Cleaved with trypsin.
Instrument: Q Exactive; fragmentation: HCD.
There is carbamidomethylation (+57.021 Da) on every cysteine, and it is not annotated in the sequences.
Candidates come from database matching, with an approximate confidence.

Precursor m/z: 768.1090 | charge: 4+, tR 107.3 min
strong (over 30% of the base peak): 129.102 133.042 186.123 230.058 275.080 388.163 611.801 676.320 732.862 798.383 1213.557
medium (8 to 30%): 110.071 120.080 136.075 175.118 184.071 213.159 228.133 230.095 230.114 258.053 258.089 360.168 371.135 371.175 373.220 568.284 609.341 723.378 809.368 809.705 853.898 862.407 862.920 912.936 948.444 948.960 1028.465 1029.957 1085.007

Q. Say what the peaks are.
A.
133.042: a1
136.075: immonium Y
175.118: y1
186.123: internal GK
228.133: internal NL
230.095: internal PC-CO
230.114: internal TQ
258.053: b2-NH3
258.089: internal PC
275.080: b2
360.168: a3
371.135: b3-NH3
371.175: internal PCI
373.220: y3
388.163: b3
568.284: y9^2
609.341: y5-NH3
611.801: y10^2
676.320: y11^2
723.378: y6-NH3
732.862: y12^2
798.383: y13^2
809.368: y20^3
809.705: y20^3 13C
853.898: y14-NH3^2
862.407: y14^2
912.936: y15^2
948.444: y16^2
1028.465: y17^2
1085.007: y18^2
1213.557: y20^2

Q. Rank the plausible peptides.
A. CNLAGKPCICATQMLESMTYNPRPTR, probability 0.99

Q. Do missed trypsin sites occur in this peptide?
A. Missed sites: 0.

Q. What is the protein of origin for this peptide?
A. Pyruvate kinase (DASC09_000290, A0AAV5QDD5, Saccharomycopsis crataegensis), residues 292 to 317.

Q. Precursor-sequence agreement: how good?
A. Expected m/z 768.1103; deviation -1.7 ppm.

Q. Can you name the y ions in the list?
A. y1, y3, y9, y10, y11, y12, y13, y14, y15, y16, y17, y18 and y20.